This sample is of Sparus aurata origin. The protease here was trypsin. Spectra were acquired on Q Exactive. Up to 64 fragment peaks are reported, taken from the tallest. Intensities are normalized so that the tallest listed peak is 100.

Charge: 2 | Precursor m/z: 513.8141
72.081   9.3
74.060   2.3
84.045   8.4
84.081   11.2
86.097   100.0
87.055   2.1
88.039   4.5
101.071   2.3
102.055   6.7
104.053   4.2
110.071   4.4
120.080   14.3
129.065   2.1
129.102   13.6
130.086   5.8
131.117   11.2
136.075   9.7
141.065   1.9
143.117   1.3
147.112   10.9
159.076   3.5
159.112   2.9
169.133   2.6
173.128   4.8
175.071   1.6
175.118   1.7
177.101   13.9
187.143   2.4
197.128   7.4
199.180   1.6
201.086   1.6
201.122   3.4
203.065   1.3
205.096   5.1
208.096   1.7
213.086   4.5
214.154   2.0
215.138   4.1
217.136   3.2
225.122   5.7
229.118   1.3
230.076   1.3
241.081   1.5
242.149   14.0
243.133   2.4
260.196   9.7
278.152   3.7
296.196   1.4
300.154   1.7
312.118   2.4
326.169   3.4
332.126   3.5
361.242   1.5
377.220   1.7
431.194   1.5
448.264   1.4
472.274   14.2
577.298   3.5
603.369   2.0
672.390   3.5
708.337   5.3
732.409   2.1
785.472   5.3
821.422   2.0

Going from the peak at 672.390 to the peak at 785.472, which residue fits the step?
gap=113.082; residue=leucine or isoleucine (L/I); residue mass=113.084

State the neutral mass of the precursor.
The neutral mass is 1025.614 Da, from (m/z − 1.00728) × 2.

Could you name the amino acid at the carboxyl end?
Lysine, K.

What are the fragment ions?
147.112 [y(1) +K]; 260.196 [y(2) +I]; 472.274 [y(4) +PD]; 672.390 [y(6) +SI]; 785.472 [y(7) +I]; 242.149 [b(2) +LQ]; 129.102 [y(1)-H2O]; 130.086 [y(1)-NH3]; 448.264 [y(8)-H2O^2+]; 225.122 [b(2)-NH3]; 214.154 [a(2)]; 173.128 [int IS-CO]; 201.122 [int IS]; 213.086 [int PD]; 229.118 [int DI]; 326.169 [int IPD]; 84.045 [Imm-Q-NH3]; 84.081 [Imm-K-NH3]; 86.097 [Imm-L/I]; 88.039 [Imm-D]; 101.071 [Imm-Q]

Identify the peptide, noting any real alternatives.
  LQISIPDIK (firm)